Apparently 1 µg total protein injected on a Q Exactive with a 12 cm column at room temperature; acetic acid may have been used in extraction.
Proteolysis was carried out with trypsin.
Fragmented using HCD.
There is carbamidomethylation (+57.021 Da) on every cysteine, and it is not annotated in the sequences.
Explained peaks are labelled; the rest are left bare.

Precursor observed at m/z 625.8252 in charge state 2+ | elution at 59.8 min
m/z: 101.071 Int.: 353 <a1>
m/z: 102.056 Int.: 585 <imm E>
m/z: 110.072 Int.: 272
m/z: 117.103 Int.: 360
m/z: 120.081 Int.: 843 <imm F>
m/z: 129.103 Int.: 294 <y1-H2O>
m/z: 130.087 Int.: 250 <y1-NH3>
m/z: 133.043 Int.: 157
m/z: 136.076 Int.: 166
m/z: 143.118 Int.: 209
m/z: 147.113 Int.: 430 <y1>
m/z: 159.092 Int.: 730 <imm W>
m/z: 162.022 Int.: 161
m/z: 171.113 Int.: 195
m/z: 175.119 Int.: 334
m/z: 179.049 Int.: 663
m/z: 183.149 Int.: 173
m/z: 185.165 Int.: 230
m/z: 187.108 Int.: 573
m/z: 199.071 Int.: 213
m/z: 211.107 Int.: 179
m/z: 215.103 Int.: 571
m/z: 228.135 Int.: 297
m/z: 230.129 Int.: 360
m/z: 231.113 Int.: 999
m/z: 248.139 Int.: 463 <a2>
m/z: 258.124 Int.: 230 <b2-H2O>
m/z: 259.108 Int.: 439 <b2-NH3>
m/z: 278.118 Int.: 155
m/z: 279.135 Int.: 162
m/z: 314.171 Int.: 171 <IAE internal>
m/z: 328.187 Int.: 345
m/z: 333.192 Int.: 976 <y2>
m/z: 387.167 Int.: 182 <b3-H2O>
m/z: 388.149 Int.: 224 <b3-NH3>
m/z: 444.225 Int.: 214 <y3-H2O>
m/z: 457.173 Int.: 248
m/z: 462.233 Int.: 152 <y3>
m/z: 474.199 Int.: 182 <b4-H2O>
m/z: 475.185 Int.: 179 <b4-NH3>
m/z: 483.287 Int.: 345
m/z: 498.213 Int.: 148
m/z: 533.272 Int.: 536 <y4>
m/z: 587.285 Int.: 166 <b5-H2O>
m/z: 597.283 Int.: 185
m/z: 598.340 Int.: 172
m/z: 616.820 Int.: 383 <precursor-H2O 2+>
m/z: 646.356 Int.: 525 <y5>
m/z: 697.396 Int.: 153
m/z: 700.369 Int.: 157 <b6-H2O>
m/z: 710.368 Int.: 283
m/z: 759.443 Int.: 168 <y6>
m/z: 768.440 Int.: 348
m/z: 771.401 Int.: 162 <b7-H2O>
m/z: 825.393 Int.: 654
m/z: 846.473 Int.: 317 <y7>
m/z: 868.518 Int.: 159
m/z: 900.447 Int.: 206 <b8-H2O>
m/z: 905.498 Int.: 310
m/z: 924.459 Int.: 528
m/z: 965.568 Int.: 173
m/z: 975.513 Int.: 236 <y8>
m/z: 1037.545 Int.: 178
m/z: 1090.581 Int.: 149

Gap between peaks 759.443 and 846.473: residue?
Peak-to-peak difference 87.030; matches serine (S), residue mass 87.032.

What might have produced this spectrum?
- QFESIIAEWK: confident, 99%

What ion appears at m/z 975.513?
For m/z 975.513, the assignment is y8: the last 8 residues (ESIIAEWK), charge 1+.

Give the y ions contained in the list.
y1, y2, y3, y4, y5, y6, y7 and y8.

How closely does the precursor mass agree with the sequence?
Calculated m/z: 625.8244; error: +1.2 ppm.